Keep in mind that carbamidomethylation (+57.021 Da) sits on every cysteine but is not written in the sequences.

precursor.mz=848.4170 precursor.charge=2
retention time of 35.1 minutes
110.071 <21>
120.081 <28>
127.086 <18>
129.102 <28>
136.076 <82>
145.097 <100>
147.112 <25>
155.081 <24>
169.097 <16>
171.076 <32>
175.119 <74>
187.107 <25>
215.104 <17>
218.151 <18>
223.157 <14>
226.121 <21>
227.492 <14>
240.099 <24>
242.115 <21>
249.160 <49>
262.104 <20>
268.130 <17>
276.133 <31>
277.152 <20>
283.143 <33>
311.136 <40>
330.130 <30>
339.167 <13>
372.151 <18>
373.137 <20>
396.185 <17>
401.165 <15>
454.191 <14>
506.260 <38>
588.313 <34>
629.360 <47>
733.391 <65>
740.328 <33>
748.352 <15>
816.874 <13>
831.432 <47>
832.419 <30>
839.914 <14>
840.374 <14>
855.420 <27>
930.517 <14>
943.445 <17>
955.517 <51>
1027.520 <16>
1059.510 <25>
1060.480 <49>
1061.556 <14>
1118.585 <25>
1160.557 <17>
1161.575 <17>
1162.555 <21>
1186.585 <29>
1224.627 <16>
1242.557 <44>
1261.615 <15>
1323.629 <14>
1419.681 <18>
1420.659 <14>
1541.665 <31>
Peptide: DVDAAYMNKVELEAK [leaning]; alternatively DVDAAYMN(+0.98)KVELQAK [doubtful]
Measured neutral mass: 1694.819 Da
Interpreted peaks for the leading candidate: [(147.112, "y1"), (218.151, "y2"), (930.517, "y8"), (1061.556, "y9"), (1224.627, "y10"), (215.104, "b2"), (330.130, "b3"), (401.165, "b4"), (129.102, "y1-18"), (454.191, "b5-18"), (187.107, "a2"), (839.914, "p-17^2"), (136.076, "imm(Y)")]

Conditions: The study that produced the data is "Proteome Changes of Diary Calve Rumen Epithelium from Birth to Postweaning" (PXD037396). Sample organism: Bos taurus. Experimental condition: strain: Holstein; material: rumen epithelium. Proteins were digested with trypsin. The instrument in this experiment was Q Exactive HF; ions were fragmented by HCD.